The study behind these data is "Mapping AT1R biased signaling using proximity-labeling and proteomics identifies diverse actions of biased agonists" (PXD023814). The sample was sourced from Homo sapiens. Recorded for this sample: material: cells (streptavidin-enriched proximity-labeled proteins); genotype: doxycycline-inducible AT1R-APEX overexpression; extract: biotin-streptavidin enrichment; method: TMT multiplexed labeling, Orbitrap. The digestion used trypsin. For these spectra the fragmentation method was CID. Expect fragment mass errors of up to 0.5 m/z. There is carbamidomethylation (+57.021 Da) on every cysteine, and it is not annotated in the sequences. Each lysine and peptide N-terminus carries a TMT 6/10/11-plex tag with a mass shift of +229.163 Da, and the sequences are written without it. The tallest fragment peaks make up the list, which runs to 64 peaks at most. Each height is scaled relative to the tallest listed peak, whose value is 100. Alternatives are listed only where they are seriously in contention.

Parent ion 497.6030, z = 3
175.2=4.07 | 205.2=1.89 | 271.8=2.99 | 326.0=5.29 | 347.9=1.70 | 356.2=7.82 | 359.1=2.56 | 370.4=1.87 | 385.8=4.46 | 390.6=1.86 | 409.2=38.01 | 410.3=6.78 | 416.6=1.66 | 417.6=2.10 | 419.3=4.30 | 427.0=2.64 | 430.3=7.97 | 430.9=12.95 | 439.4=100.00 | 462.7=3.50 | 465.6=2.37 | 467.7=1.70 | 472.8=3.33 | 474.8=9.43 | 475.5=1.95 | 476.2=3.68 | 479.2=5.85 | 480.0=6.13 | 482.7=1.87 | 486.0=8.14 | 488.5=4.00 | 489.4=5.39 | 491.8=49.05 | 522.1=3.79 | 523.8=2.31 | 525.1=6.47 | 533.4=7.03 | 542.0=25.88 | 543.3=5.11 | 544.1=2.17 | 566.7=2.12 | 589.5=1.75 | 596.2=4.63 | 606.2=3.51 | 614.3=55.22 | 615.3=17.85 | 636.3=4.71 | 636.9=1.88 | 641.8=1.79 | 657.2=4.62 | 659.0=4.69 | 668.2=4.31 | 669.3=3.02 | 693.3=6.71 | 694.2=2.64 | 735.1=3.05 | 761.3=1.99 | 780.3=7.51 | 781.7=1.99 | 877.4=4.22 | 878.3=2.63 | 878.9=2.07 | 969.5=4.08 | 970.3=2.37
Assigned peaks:
- 175.2: y1 +R
- 409.2: y3 +PH
- 636.3: y5 +NL
- 877.4: y8 +PSG
- 439.4: y8 2+
- 474.8: y9 2+ +A
- 359.1: b1 +E
- 543.3: b3 +PS
- 614.3: b4 +A
- 969.5: b8
- 542.0: b9 2+ +L
- 430.9: y8-NH3 2+
- 491.8: parent-H2O 3+
- 410.3: y3 13C
- 544.1: b3 13C
- 615.3: b4 13C
- 878.3: y8 13C
Proposed peptide: EPSAPSGNLPHR (confident)
Formula: C61[13C]4H104N19[15N]O20 | Precursor error: +2.1 ppm | Share of listed intensity explained: 66% | Bond coverage: 7 of 11 | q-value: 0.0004 | Protein match: UPF0606 protein KIAA1549 (KIAA1549, Q9HCM3) | Location: 1890-1901 | Protein's organism: Homo sapiens | Observed mass: 1489.787 Da